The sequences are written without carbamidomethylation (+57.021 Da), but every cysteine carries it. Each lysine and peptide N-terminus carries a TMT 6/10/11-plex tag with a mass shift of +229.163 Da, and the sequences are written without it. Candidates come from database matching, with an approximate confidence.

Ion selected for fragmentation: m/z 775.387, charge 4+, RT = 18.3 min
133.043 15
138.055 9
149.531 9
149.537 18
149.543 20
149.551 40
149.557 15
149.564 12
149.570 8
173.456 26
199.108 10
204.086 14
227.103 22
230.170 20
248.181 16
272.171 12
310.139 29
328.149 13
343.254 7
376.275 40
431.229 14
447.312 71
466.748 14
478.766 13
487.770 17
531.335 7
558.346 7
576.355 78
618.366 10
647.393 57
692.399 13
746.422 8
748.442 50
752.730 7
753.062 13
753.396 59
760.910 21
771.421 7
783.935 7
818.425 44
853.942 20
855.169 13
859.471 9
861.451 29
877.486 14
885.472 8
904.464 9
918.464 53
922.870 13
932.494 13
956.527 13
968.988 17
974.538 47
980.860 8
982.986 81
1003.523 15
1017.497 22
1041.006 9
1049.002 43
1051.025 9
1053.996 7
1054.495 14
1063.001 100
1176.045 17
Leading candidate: LSTSQDAACKDAEECPETAEAK (secure)
Modified residues: only the fixed ones; Calculated monoisotopic mass: 3097.5152 Da; Bond coverage: 19 of 21; Organism: Homo sapiens; Residues whose order the peaks leave open: S2-T3, C9-K10
Assigned peaks: 133.043: Imm-C(cam), 199.108: int PE-CO, 227.103: int PE, 230.170: tag ion, 310.139: int PET-H2O, 328.149: int PET, 343.254: b1, 376.275: y1, 447.312: y2, 478.766: y7-H2O++, 487.770: y7++, 531.335: b3, 558.346: y3-H2O, 576.355: y3, 618.366: b4, 647.393: y4, 746.422: b5, 748.442: y5, 760.910: b10++, 818.425: b11++, 853.942: b12++, 859.471: y6-H2O, 861.451: b6, 877.486: y6, 918.464: b13++, 932.494: b7, 956.527: y7-H2O, 974.538: y7, 982.986: b14++, 1003.523: b8, 1053.996: b15-H2O++, 1054.495: b15-NH3++, 1063.001: b15++, 1176.045: b17++

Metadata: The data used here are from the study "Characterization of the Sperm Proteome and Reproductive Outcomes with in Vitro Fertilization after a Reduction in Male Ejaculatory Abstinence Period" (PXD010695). Organism: Homo sapiens. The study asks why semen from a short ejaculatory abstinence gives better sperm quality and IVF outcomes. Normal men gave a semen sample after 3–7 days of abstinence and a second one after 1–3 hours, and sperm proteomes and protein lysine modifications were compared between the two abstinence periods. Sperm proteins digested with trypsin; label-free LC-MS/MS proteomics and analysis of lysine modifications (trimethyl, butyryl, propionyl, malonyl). Conditions of this sample: material: sperm from semen; clinical group: normal. enzyme=trypsin. Acquisition: HCD on Orbitrap Fusion.